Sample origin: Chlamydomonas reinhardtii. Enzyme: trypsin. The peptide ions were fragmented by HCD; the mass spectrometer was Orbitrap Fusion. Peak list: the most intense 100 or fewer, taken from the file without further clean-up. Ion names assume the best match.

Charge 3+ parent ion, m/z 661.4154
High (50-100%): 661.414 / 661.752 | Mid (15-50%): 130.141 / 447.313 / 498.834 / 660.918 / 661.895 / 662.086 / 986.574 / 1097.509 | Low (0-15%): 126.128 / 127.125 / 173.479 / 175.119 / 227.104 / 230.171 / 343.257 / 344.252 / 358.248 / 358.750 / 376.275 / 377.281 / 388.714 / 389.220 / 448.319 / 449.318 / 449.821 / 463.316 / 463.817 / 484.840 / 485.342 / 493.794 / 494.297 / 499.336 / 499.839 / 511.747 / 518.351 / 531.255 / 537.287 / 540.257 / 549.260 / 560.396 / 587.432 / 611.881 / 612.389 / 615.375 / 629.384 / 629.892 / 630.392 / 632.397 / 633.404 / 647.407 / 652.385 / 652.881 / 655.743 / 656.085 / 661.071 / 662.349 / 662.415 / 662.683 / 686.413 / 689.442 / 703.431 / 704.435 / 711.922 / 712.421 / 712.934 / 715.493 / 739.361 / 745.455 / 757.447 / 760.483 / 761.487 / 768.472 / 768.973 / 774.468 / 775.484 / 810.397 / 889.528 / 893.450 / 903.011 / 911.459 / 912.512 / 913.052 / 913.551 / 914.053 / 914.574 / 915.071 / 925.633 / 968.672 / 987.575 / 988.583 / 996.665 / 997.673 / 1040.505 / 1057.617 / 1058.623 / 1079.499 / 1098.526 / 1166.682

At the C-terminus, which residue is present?
Lysine (K).

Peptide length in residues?
Number of residues: 12.

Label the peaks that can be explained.
376.275 is y1; 447.313 is y2; 560.396 is y3; 689.442 is y4; 760.483 is y5; 889.528 is y6; 986.574 is y7; 493.794 is y7++; 1057.617 is y8; 587.432 is b1; 715.493 is b2; 358.248 is b2++; 925.633 is b4; 463.316 is b4++; 996.665 is b5; 498.834 is b5++; 611.881 is b7++; 647.407 is b8++; 711.922 is b9++; 768.472 is b10++; 968.672 is a5; 655.743 is precursor-NH3+++; 661.414 is precursor+++; 227.104 is int(PE); 230.171 is intact tag; 126.128 is tag reporter; 127.125 is tag reporter; 130.141 is tag reporter; 358.750 is b2++ iso1; 377.281 is y1 iso1; 448.319 is y2 iso1; 463.817 is b4++ iso1; 494.297 is y7++ iso1; 499.336 is b5++ iso1; 499.839 is b5++ iso2; 661.752 is precursor+++ iso1; 662.086 is precursor+++ iso2; 662.415 is precursor+++ iso3; 712.421 is b9++ iso1; 761.487 is y5 iso1; 768.973 is b10++ iso1; 987.575 is y7 iso1; 988.583 is y7 iso2; 997.673 is b5 iso1; 1058.623 is y8 iso1

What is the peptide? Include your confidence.
[TMT6plex]-K[TMT6plex]QPLAPEAEIAK[TMT6plex]
ID confidence: 0.99

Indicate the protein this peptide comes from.
Lupus La protein (CHLRE_17g724200v5, A0A2K3CQH8), residues 99 to 110.

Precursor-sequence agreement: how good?
The calculated m/z comes out at 661.4133, for an error of +3.2 ppm.